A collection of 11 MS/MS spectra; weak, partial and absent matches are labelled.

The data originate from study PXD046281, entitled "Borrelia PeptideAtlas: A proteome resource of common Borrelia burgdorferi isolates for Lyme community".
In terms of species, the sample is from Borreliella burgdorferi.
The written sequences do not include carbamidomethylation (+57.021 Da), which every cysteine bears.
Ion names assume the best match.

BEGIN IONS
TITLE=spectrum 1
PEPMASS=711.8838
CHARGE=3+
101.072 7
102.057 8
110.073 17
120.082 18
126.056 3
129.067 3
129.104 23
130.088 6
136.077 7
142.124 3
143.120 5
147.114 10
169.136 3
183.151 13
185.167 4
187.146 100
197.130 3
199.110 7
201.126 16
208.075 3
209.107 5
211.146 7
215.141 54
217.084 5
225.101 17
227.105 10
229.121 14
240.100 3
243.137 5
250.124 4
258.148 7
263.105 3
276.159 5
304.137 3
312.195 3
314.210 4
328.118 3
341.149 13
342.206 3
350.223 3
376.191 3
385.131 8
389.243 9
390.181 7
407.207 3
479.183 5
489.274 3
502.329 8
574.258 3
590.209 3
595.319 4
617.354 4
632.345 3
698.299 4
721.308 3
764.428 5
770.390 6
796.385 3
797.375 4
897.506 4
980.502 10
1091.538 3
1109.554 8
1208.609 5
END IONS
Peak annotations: no assignments
Proposed peptides: unidentified

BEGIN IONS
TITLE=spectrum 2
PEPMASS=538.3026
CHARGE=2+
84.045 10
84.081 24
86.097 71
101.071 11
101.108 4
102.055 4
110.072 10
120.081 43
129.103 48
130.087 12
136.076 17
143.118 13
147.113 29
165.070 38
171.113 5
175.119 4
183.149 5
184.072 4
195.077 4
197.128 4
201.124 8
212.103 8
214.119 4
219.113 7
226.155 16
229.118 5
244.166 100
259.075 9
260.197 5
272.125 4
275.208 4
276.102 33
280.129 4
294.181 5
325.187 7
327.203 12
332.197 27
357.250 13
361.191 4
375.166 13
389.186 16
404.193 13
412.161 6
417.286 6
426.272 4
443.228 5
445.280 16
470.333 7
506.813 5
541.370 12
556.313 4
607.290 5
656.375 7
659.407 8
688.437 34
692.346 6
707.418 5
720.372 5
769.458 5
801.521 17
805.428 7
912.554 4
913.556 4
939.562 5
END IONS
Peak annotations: no assignments
Proposed peptides: no peptide assigned

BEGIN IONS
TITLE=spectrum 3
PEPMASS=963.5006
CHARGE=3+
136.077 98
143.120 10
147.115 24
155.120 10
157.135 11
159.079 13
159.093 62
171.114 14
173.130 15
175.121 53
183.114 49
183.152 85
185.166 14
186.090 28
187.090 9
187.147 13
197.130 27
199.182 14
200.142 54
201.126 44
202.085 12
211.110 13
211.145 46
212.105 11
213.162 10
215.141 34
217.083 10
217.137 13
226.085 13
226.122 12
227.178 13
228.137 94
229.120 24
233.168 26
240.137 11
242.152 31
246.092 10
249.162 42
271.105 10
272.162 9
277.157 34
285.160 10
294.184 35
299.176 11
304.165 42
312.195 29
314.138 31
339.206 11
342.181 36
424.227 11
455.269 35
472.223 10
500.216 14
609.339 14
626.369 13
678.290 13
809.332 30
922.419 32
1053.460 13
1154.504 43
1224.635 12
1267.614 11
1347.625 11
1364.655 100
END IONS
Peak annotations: no assignments
Proposed peptides: unidentified

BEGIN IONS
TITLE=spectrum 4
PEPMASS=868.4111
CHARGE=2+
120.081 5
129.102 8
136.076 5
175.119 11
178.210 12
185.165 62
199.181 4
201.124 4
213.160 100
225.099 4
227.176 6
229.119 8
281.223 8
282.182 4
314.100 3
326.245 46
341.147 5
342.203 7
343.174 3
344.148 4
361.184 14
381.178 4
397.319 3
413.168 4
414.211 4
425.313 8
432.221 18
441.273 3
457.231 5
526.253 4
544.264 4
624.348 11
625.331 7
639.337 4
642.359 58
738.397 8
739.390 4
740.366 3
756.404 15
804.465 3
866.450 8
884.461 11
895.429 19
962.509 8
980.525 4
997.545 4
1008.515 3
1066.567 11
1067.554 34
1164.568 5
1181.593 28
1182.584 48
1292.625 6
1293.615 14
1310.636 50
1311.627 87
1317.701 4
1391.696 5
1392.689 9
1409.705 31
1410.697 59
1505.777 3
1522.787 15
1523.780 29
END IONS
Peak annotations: no assignments
Proposed peptides: none found

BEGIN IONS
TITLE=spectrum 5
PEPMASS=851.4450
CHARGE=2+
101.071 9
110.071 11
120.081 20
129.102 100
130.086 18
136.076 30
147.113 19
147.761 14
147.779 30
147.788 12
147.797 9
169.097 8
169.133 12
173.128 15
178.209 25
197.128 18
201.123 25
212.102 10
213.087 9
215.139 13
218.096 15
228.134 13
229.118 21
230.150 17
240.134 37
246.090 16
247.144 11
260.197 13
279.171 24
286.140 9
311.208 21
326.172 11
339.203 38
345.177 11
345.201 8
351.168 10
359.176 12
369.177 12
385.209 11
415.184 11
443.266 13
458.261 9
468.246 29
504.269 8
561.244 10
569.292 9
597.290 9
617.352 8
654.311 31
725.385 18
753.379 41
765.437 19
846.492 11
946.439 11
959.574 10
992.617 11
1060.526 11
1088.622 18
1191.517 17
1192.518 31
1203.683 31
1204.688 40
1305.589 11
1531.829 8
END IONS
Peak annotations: no assignments
Proposed peptides: unknown

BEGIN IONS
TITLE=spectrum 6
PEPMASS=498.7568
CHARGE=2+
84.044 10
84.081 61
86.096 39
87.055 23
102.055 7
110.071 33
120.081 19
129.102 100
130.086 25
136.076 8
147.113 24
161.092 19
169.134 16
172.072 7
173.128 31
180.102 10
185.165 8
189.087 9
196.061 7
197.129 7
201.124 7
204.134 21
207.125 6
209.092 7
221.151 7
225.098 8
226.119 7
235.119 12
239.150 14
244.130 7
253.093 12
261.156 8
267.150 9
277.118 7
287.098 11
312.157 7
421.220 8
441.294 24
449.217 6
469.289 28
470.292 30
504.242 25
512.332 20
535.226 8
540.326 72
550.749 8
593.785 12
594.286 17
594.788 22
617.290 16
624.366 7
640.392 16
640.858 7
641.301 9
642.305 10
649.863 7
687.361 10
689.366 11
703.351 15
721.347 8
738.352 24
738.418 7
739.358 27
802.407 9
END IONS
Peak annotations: no assignments
Proposed peptides: unassigned

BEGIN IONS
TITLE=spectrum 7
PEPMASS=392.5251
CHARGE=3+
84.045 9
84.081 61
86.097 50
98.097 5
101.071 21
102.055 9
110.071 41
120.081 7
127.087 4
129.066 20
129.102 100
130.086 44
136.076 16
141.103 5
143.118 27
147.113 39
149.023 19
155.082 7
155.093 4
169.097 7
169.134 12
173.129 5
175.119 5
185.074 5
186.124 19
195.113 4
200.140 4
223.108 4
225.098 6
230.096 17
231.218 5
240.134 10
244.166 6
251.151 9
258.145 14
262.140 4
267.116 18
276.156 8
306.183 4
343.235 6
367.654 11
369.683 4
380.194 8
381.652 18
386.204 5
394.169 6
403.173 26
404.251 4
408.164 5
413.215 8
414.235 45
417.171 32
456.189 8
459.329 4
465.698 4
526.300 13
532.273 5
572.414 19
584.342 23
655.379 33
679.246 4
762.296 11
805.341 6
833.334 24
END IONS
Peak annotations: no assignments
Proposed peptides: unidentified

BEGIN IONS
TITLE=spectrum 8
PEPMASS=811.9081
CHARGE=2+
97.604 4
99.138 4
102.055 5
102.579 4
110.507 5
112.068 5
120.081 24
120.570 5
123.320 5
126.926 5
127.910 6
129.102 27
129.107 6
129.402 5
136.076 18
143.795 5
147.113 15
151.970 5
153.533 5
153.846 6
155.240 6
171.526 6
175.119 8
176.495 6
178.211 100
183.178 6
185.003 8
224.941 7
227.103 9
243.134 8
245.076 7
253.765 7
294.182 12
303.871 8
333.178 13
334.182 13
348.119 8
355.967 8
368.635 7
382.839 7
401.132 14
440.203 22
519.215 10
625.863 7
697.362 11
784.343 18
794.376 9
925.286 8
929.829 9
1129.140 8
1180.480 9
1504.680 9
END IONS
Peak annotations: no assignments
Proposed peptides: unidentified

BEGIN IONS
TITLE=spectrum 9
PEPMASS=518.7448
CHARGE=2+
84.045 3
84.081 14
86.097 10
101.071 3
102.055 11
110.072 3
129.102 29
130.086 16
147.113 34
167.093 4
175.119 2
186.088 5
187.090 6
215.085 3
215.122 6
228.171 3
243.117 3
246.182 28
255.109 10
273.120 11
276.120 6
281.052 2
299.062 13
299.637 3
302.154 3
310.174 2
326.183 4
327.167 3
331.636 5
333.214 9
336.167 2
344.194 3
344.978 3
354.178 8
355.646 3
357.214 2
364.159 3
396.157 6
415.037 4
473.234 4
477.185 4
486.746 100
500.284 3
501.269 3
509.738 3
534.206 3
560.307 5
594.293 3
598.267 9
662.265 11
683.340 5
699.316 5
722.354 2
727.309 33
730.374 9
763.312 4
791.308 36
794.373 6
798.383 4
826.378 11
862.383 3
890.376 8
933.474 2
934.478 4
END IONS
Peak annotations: no assignments
Proposed peptides: unassigned

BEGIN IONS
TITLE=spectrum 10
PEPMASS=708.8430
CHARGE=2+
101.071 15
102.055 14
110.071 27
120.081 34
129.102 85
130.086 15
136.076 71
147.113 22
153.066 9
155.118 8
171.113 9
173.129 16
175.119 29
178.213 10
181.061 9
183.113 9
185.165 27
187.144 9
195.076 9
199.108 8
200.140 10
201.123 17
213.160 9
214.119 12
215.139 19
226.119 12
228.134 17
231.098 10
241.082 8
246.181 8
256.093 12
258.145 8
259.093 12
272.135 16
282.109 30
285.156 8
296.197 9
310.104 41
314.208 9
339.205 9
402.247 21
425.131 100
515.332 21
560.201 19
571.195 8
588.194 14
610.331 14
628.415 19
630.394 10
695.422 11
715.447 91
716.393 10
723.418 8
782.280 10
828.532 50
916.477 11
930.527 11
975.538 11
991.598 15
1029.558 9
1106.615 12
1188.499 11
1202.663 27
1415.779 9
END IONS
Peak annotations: 175.119 y1 | 402.247 y3 | 515.332 y4 | 628.415 y5 | 715.447 y6 | 828.532 y7 | 991.598 y8 | 1106.615 y9 | 272.135 y2-17 | 296.197 int. LSL-18 | 314.208 int. LSL | 102.055 immonium E | 136.076 immonium Y
Proposed peptides:
- T[+79.9663]EDYLSLILNR (prob. 90%)
- TEDY[+79.9663]LSLILNR (prob. 5%)
Same sequence; the site is what is uncertain.

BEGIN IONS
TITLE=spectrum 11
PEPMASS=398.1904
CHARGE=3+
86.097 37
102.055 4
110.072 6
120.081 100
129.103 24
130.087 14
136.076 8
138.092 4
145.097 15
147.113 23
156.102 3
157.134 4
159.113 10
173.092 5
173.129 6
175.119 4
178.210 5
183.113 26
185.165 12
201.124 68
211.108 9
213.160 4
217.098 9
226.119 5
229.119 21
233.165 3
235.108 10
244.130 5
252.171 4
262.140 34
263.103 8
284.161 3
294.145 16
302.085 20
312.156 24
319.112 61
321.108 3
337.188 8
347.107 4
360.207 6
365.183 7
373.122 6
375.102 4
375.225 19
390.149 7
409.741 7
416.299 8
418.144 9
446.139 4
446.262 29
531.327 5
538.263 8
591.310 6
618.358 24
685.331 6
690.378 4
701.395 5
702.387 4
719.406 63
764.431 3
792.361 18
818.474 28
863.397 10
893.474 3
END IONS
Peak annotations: 147.113 y1 | 262.140 y2 | 375.225 y3 | 531.327 y4 | 618.358 y5 | 129.103 y1-18 | 130.087 y1-17 | 244.130 y2-18 | 86.097 immonium L/I | 110.072 immonium H
Proposed peptides:
- RNHS[+79.9663]SRLN[+0.9840]K (prob. 95%)